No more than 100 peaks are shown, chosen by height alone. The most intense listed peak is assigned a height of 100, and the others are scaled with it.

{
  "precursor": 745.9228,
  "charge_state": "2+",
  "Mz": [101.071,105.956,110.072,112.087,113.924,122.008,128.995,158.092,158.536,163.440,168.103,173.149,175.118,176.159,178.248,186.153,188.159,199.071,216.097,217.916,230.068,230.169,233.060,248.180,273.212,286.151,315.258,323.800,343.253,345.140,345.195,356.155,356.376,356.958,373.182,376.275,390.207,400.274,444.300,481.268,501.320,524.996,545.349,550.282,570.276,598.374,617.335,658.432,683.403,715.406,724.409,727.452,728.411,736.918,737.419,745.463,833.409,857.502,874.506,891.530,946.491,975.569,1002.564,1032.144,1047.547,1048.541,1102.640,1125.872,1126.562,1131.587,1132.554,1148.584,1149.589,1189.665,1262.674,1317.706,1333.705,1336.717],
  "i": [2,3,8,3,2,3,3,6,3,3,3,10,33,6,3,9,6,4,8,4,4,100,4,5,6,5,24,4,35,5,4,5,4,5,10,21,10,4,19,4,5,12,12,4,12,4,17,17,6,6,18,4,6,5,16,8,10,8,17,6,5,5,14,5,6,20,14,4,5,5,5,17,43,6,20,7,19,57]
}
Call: [TMT6plex]-LTTLSEQVSQR, probability 99%
Formula: C60[13C]4H112N17[15N]O22
Calculated mass: 1489.8303 Da
Precursor error: +0.5 ppm
Explained intensity: 44%
Protein match: Unconventional myosin-XVIIIa (MYO18A, A0A8C0TJ81)
Species: Canis lupus
Measured neutral mass: 1489.831 Da
What each peak is: 101.07 is imm. Q, 112.09 is imm. R-NH3, 158.09 is y_1-NH3, 175.12 is y_1, 230.17 is whole tag, 286.15 is y_2-NH3, 315.26 is a_1, 343.25 is b_1, 345.14 is internal-SEQ, 373.18 is y_3-NH3, 390.21 is y_3, 444.30 is b_2, 545.35 is b_3, 617.34 is y_5, 658.43 is b_4, 727.45 is b_5-H2O, 736.92 is parent-H2O²⁺, 833.41 is y_7, 874.51 is b_6, 946.49 is y_8, 1002.56 is b_7, 1047.55 is y_9, 1148.58 is y_10

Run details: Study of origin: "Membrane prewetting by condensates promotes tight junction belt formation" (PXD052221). Taxonomy: Canis lupus familiaris. Cleaved with trypsin. The instrument in this experiment was Orbitrap Fusion Lumos.